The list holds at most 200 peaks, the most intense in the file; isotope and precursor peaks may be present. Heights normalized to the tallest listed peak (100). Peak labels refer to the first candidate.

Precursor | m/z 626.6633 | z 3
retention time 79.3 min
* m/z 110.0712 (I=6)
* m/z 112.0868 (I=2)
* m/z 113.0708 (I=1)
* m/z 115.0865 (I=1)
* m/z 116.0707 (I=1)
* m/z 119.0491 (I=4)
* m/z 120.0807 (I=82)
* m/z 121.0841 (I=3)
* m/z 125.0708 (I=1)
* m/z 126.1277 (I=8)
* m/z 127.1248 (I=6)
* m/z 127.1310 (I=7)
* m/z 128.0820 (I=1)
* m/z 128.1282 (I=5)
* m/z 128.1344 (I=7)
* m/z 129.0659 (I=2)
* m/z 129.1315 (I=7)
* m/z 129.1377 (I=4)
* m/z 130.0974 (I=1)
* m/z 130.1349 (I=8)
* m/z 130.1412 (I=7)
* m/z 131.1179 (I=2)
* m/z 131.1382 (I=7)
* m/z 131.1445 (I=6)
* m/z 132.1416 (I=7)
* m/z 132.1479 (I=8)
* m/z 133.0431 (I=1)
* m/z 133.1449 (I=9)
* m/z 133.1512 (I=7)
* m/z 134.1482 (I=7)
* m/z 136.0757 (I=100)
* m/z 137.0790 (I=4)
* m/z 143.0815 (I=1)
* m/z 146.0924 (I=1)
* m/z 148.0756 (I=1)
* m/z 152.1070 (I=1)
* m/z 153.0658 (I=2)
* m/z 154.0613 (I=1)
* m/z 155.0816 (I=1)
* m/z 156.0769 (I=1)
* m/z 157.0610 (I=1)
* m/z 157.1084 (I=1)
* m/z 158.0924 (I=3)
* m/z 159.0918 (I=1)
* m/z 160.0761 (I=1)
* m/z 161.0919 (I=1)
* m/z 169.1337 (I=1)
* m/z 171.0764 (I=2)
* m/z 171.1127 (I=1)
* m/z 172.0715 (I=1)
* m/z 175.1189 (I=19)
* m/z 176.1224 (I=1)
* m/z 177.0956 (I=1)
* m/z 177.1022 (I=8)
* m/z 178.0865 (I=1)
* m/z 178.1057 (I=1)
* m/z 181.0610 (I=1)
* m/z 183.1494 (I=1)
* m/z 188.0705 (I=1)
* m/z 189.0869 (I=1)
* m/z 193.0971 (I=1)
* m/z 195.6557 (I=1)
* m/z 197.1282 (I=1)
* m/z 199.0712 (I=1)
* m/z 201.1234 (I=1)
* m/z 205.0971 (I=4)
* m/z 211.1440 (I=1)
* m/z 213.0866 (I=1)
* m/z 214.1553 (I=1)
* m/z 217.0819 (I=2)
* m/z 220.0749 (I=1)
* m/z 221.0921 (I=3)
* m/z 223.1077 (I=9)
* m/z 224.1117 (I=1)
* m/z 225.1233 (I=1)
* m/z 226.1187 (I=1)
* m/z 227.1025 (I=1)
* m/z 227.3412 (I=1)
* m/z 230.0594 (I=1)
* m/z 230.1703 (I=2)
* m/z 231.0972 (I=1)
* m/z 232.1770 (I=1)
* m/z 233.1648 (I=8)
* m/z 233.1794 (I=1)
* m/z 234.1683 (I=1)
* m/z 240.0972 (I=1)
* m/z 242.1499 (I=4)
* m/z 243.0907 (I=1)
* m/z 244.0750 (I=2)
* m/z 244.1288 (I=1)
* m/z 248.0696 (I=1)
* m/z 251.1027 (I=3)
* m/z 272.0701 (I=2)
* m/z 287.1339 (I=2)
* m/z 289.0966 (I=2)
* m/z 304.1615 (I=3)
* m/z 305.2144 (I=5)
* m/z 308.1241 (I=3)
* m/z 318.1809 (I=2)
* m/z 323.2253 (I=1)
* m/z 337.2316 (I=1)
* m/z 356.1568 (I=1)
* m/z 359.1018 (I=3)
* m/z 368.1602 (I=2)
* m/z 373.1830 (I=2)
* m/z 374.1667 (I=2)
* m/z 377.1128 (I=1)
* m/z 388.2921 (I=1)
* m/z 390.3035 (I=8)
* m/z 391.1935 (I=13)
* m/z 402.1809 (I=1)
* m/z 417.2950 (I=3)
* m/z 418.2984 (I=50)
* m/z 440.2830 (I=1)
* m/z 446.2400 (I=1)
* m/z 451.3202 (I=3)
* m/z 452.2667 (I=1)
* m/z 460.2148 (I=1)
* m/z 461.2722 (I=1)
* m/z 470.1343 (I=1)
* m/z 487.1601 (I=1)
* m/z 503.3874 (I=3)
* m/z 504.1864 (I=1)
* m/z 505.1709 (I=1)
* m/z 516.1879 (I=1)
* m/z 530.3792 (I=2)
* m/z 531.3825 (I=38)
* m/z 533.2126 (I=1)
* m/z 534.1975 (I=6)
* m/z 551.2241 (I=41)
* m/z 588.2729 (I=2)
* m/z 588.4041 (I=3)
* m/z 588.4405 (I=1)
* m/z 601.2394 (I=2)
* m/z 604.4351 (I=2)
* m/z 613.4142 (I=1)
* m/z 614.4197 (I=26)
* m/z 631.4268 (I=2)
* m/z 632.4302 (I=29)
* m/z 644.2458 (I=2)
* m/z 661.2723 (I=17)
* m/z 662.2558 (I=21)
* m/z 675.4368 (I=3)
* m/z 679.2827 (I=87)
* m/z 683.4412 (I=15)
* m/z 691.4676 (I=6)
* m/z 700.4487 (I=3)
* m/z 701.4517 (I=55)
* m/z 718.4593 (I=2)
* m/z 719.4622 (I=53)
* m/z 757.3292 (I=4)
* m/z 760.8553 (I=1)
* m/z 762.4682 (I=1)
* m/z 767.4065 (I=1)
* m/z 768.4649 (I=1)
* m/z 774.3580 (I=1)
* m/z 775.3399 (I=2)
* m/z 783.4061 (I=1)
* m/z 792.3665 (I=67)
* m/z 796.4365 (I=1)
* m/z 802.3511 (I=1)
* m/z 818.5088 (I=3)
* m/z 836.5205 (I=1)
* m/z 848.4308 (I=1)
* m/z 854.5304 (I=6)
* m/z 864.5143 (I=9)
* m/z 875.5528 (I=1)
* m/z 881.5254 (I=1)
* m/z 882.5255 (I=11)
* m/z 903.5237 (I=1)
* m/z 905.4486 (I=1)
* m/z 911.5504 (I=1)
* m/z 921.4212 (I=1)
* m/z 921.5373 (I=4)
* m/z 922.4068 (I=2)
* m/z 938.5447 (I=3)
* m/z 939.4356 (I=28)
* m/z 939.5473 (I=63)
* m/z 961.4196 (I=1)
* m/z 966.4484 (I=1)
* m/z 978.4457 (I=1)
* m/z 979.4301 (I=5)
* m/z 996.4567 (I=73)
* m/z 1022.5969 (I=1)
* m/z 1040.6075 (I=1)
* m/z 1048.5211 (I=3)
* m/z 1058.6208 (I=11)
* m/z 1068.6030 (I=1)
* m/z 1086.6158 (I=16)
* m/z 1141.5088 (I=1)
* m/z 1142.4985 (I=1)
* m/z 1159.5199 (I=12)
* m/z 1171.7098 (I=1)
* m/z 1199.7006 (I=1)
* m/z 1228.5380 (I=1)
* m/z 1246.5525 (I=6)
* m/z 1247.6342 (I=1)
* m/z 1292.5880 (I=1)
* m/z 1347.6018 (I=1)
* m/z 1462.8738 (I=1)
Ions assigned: y1 = 175.1189 | y2 = 304.1615 | y3 = 391.1935 | y4 = 551.2241 | y5 = 679.2827 | y6 = 792.3665 | y7 = 939.4356 | y8 = 996.4567 | y9 = 1159.5199 | y10 = 1246.5525 | y11 = 1347.6018 | b1 = 418.2984 | b2 = 531.3825 | b3 = 632.4302 | b4 = 719.4622 | b5 = 882.5255 | b6 = 939.5473 | b7 = 1086.6158 | b8 = 1199.7006 | y1-H2O = 157.1084 | y1-NH3 = 158.0924 | y2-NH3 = 287.1339 | y3-H2O = 373.1830 | y3-NH3 = 374.1667 | y4-H2O = 533.2126 | y4-NH3 = 534.1975 | y5-H2O = 661.2723 | y5-NH3 = 662.2558 | y6-H2O = 774.3580 | y6-NH3 = 775.3399 | y7-H2O = 921.4212 | y7-NH3 = 922.4068 | y8-H2O = 978.4457 | y8-NH3 = 979.4301 | y9-H2O = 1141.5088 | y9-NH3 = 1142.4985 | y10-H2O = 1228.5380 | b3-H2O = 614.4197 | b4-H2O = 701.4517 | b5-H2O = 864.5143 | b6-H2O = 921.5373 | b7-H2O = 1068.6030 | a1 = 390.3035 | a2 = 503.3874 | a3 = 604.4351 | a4 = 691.4676 | a5 = 854.5304 | a6 = 911.5504 | a7 = 1058.6208 | a8 = 1171.7098 | int. TS-CO = 161.0919 | int. TS-H2O = 171.0764 | int. GF-CO = 177.1022 | int. TS = 189.0869 | int. YG-CO = 193.0971 | int. SE-H2O = 199.0712 | int. GF = 205.0971 | int. IQ-CO = 214.1553 | int. SE = 217.0819 | int. C[Carbamidomethyl]S-CO = 220.0749 | int. YG = 221.0921 | int. SY-CO = 223.1077 | int. C[Carbamidomethyl]S-H2O = 230.0594 | int. IQ = 242.1499 | int. C[Carbamidomethyl]S = 248.0696 | int. SY = 251.1027 | int. QC[Carbamidomethyl] = 289.0966 | int. SYG = 308.1241 | int. GFI = 318.1809 | int. C[Carbamidomethyl]SE-H2O = 359.1018 | int. YGF = 368.1602 | int. C[Carbamidomethyl]SE = 377.1128 | int. IQC[Carbamidomethyl] = 402.1809 | int. GFIQ = 446.2400 | int. QC[Carbamidomethyl]SE = 505.1709 | imm. R-NH3 = 112.0868 | imm. F = 120.0807 | imm. C(cam) = 133.0431 | imm. Y = 136.0757 | intact tag = 305.2144 | tag reporter = 126.1277 | tag reporter = 127.1248 | tag reporter = 127.1310 | tag reporter = 128.1282 | tag reporter = 128.1344 | tag reporter = 129.1315 | tag reporter = 129.1377 | tag reporter = 130.1349 | tag reporter = 130.1412 | tag reporter = 131.1382 | tag reporter = 131.1445 | tag reporter = 132.1416 | tag reporter = 132.1479 | tag reporter = 133.1449 | tag reporter = 133.1512 | tag reporter = 134.1482 | imm. F iso1 = 121.0841 | imm. Y iso1 = 137.0790 | y1 iso1 = 176.1224 | int. GF-CO iso1 = 178.1057 | int. SY-CO iso1 = 224.1117
Potential peptides:
- [TMTpro]-LLTSYGFIQC[Carbamidomethyl]SER	near certain
Formula: C77[13C]7H133N19[15N]2O25S
Calculated mass: 1876.9678 Da
Precursor mass error: +0.2 ppm
Explained intensity: 90%
Backbone bonds with an ion: 12 of 12
Neutral mass: 1876.968 Da
Order not fixed by the main ion series: none

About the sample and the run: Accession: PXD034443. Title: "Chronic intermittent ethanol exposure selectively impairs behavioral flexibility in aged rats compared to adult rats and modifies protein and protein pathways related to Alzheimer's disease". In terms of species, the sample is from Rattus norvegicus. The sample: material: hippocampus; time: young adult (8 weeks old at start); tmt mix: ethanol gavage and water gavage rats; fraction: 16. The proteins underwent trypsin digestion. MS instrument: Q Exactive HF.